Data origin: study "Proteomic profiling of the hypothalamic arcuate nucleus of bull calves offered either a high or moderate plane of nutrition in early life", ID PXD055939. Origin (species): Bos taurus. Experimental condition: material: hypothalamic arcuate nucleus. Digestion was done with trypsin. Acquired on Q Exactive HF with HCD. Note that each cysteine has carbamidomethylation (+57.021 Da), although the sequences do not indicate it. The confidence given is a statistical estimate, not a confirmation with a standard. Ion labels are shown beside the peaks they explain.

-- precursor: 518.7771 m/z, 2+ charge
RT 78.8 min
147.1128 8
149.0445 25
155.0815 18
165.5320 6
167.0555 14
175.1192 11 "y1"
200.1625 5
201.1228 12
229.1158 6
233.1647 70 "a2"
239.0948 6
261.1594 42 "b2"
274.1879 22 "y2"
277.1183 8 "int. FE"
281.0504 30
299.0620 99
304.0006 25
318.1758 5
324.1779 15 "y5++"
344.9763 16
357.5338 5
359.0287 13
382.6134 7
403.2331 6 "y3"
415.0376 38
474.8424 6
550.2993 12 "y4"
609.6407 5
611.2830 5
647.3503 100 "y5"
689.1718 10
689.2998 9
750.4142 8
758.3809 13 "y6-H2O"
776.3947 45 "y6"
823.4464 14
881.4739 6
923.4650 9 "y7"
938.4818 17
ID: LFEPFEVR [high]
Mods: none
Elemental formula: C50H73N11O13
Calculated monoisotopic mass: 1035.5389 Da
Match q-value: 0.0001
Precursor neutral mass: 1035.540 Da
Order not shown by the fragments: none